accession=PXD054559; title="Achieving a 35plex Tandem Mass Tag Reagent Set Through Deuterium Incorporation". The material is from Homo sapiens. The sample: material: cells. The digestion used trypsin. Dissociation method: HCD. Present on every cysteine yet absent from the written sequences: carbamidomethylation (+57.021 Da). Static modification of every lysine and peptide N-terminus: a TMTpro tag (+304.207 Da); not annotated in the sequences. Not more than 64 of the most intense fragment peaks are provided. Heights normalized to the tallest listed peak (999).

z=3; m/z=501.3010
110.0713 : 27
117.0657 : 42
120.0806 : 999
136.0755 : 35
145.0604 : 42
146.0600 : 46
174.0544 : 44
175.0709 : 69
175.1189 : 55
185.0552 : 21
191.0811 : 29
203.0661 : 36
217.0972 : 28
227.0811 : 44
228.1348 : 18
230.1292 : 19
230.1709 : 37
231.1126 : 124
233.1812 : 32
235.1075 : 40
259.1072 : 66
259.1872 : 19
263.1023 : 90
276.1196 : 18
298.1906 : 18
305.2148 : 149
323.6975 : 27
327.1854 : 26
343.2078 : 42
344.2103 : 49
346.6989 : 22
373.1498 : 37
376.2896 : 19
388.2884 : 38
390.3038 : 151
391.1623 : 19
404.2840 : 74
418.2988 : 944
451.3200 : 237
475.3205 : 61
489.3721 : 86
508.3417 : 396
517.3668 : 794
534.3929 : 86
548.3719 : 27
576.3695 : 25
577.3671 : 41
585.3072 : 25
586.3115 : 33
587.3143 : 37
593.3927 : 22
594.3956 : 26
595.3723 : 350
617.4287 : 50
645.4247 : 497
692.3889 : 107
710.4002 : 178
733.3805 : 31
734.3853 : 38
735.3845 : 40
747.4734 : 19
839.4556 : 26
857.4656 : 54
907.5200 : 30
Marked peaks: SG-CO internal 117.0657, immonium F 120.0806, SG internal 145.0604, DS-CO internal 175.0709, DS-H2O internal 185.0552, DS internal 203.0661, VQ internal 228.1348, FD-CO internal 235.1075, FD internal 263.1023, y3++ 298.1906, cleaved tag 305.2148, y4-H2O++ 346.6989, a1 390.3038, QFD internal 391.1623, b1 418.2988, y1 451.3200, a2 489.3721, y2 508.3417, b2 517.3668, y3-H2O 577.3671, y3 595.3723, a3 617.4287, b3 645.4247, y4-H2O 692.3889, y4 710.4002, y5-H2O 839.4556, y5 857.4656, b5 907.5200
What it could be:
1. LVQFDSGK - 99%
Mods: only the fixed ones
Elemental formula: C56[13C]14H114N12[15N]4O19
Bond coverage: 7 of 7
Protein: E1A-binding protein p400 (EP400, Q96L91)
Order not fixed by the main ion series: none